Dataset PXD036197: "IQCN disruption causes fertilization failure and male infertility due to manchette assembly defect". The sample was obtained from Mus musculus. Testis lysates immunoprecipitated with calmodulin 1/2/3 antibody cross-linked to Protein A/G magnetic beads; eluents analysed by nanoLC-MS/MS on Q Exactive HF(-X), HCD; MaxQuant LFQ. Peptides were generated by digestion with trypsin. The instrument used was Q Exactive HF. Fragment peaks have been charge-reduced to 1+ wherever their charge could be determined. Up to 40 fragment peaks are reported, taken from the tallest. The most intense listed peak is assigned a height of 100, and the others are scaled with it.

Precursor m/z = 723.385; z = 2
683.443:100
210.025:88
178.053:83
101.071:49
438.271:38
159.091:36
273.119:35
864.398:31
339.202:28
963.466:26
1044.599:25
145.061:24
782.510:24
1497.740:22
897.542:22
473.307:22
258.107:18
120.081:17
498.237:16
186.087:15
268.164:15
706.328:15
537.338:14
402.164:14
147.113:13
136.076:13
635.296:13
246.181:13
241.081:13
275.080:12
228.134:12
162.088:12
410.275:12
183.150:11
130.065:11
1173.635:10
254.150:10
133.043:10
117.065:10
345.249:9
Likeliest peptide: SGQEFDVPIGAVVK (0.99)
Source protein: Unconventional myosin-VIIa (Myo7a, P97479)
Location: 16-29
Organism: Mus musculus
Measured neutral mass: 1444.755 Da
Order taken from the database: S1-G2, P8-I9, G10-A11
Ion assignments:
147.113 y1
246.181 y2
345.249 y3
473.307 y5
683.443 y7
782.510 y8
897.542 y9
1044.599 y10
145.061 b2
273.119 b3
402.164 b4
117.065 a2
228.134 internal-GAV
268.164 internal-PIG
339.202 internal-PIGA
438.271 internal-PIGAV
537.338 internal-PIGAVV
101.071 Q immonium
120.081 F immonium